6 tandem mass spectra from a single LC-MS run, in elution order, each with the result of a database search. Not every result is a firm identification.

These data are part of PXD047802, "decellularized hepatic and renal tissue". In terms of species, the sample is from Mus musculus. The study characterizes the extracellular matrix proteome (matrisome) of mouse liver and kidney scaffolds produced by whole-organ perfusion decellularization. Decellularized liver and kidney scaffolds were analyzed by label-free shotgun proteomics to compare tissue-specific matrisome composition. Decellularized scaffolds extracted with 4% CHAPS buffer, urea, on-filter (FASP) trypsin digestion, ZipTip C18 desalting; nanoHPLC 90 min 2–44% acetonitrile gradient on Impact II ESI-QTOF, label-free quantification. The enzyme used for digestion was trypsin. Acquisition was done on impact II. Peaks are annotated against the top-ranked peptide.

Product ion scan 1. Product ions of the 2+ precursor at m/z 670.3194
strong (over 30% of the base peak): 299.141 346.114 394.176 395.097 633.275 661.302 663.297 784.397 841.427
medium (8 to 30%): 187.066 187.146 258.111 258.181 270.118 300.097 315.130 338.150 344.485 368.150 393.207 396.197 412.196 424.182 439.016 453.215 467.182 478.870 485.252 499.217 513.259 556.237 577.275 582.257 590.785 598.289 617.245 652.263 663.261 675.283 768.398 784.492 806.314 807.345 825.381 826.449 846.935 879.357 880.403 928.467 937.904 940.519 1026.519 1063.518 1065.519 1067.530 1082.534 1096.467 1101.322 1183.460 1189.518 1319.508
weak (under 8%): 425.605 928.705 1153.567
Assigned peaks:
784.397 → y_8
841.427 → y_9
661.302 → prec-H2O++
394.176 → b_5-H2O
499.217 → b_6
577.275 → y_13++
513.259 → y_11++
315.130 → b_4
556.237 → b_7
258.111 → b_3
1082.534 → y_12
928.467 → y_10
1065.519 → y_12-NH3
1153.567 → y_13
Proposed peptides:
1) GEAGPSGP[+15.9949]P[+15.9949]GPTGAR 20%
2) GEAGPSGPP[+15.9949]GP[+15.9949]TGAR 15%
The peaks do not settle the modification site.

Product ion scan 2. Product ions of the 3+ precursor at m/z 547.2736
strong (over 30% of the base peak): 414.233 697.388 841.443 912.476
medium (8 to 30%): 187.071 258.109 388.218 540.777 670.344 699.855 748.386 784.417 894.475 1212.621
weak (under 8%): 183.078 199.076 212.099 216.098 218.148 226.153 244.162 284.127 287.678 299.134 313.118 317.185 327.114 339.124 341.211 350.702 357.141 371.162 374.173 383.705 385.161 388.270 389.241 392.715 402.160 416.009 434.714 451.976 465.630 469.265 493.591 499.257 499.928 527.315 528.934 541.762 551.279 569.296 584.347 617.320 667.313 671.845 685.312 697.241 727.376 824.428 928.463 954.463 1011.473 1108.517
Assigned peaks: none made
Proposed peptides: no peptide assigned

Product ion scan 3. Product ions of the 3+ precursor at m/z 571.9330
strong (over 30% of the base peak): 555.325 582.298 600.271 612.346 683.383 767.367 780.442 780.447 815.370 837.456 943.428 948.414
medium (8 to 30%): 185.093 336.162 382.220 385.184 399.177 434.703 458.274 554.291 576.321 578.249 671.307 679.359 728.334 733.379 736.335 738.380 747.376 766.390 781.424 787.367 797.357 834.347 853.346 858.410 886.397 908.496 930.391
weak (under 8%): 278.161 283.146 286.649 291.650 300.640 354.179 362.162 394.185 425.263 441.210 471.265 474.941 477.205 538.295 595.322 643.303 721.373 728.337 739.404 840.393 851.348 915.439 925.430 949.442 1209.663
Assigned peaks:
582.298 → b_6
948.414 → y_9
382.220 → b_4
930.391 → y_9-H2O
736.335 → y_7
766.390 → b_8
578.249 → y_5
679.359 → b_7
851.348 → y_8
291.650 → b_6++
477.205 → y_4
283.146 → b_6-NH3++
Proposed peptides:
1) RPGAAEPSPDGTTGHTY 99%
Modifications: none
Formula: C72H108N22O27
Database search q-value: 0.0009
From protein: Fibronectin (Fn1, P11276)
Protein positions: 2425-2441

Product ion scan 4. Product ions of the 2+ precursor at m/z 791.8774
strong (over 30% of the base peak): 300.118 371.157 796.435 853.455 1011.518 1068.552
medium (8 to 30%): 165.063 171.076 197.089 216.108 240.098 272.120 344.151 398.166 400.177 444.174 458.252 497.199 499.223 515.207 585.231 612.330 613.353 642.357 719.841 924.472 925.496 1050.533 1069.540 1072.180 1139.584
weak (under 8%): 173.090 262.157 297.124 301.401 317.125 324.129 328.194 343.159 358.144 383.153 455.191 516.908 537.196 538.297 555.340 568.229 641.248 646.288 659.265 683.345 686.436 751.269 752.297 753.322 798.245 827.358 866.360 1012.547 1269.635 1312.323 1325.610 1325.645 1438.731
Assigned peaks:
853.455 → y_9
300.118 → int. P[+15.9949]GE
1068.552 → y_12
1011.518 → y_11
371.157 → int. P[+15.9949]GEA
796.435 → y_8
497.199 → b_6-H2O
1139.584 → y_13
240.098 → b_3-H2O
719.841 → y_16++
515.207 → b_6
1050.533 → y_12-H2O
171.076 → int. P[+15.9949]G
444.174 → b_5
297.124 → b_4-H2O
328.194 → y_3-NH3
641.248 → b_8-H2O
1325.645 → y_15
538.297 → y_5-NH3
659.265 → b_8
Proposed peptides:
1) GSP[+15.9949]GEAGSAGP[+15.9949]AGPP[+15.9949]GLR 25%
2) GSP[+15.9949]GEAGSAGPAGP[+15.9949]P[+15.9949]GLR 10%
The peaks do not settle the modification site.

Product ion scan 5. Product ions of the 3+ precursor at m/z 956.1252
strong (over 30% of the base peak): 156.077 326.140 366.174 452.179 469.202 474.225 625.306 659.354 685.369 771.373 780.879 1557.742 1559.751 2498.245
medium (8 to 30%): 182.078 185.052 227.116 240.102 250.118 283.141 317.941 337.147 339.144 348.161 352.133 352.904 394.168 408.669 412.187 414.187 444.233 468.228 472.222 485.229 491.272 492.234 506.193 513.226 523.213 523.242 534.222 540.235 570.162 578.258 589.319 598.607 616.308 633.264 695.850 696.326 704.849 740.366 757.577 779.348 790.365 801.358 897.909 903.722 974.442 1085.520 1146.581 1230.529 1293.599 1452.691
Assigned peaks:
1557.742 → y_16
474.225 → y_4
659.354 → y_6
469.202 → b_5
452.179 → b_5-NH3
523.213 → b_6-NH3
283.141 → int. QGP
540.235 → b_6
1146.581 → y_11
616.308 → int. P[+15.9949]GFQGL
513.226 → int. P[+15.9949]GPSGT
444.233 → y_8++
Proposed peptides:
1) GEQGPAGPP[+15.9949]GFQGLP[+15.9949]GPSGTTGEVGKP[+15.9949]GER 35%

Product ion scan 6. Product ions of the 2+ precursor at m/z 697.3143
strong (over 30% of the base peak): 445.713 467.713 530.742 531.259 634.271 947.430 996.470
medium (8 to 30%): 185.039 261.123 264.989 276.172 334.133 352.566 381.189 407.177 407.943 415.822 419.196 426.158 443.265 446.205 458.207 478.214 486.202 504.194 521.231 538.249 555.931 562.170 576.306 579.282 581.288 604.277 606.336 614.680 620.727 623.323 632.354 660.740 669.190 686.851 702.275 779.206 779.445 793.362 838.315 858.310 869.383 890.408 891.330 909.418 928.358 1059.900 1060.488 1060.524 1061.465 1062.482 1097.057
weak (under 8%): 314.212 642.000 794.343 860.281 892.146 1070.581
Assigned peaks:
445.713 → y_8++
530.742 → y_10++
947.430 → y_9
793.362 → y_7
604.277 → y_11++
890.408 → y_8
1060.488 → y_10
334.133 → b_3
486.202 → b_5-H2O
Proposed peptides:
1) EGFP[+15.9949]GPP[+15.9949]GFM[+15.9949]GPR 30%
2) EGFP[+15.9949]GPP[+15.9949]GFMGP[+15.9949]R 10%
The peaks do not settle the modification site.